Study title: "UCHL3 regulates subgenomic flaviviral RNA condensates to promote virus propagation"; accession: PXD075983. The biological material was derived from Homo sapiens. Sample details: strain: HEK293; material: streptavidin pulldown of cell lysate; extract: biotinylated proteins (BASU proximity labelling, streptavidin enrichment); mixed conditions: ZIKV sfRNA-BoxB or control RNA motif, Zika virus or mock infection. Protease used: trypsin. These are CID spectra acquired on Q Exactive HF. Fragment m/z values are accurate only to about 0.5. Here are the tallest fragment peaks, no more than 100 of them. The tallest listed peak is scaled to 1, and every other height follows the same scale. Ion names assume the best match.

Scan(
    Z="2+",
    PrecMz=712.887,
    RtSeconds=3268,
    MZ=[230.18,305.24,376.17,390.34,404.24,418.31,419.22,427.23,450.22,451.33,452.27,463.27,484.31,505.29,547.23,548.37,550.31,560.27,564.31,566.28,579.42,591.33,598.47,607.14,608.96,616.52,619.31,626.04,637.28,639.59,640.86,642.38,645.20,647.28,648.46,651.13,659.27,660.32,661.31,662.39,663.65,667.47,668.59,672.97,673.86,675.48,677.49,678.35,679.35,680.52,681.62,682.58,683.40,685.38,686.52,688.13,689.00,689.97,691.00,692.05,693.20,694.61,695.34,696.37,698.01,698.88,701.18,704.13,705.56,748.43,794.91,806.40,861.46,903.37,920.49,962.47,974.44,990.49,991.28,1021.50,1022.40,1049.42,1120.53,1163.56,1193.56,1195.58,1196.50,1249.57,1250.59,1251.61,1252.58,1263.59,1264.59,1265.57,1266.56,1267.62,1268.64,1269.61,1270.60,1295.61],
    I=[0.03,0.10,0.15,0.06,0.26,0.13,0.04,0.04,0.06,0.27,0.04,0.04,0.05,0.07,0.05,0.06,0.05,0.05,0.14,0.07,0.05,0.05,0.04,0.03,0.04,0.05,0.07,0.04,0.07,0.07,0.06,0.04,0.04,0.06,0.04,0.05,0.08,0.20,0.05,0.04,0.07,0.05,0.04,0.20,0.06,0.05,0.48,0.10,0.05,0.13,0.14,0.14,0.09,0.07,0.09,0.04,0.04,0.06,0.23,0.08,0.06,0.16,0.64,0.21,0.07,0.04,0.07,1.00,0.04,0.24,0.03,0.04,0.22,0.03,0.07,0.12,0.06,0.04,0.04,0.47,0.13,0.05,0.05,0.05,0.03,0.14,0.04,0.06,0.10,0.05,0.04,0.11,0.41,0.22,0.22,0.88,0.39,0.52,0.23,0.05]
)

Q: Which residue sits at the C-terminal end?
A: R = arginine.

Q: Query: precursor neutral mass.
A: 1423.759 Da = 2 × (m/z − 1.00728).

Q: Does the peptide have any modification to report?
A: Yes (a TMTpro tag on the N-terminus).

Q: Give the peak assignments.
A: 376.17 = y3, 404.24 = b1, 463.27 = y4, 505.29 = b2, 547.23 = y5-NH3, 564.31 = y5, 591.33 = a3, 619.31 = b3, 659.27 = y6-H2O, 660.32 = y6-NH3, 661.31 = y6-NH3 M+1, 677.49 = y6, 678.35 = y6 M+1, 704.13 = p-H2O++, 748.43 = b4, 806.40 = y7, 861.46 = b5, 903.37 = y8-NH3, 920.49 = y8, 962.47 = b6, 1021.50 = y9, 1022.40 = y9 M+1, 1163.56 = b8, 1250.59 = b9, 1251.61 = b9 M+1

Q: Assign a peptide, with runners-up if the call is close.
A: [TMTpro]-VTNEITSNSR - 0.99

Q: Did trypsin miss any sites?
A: Count: 0.

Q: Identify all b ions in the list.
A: b1, b2, b3, b4, b5, b6, b8 and b9.

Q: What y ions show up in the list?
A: y3, y4, y5, y6, y7, y8 and y9.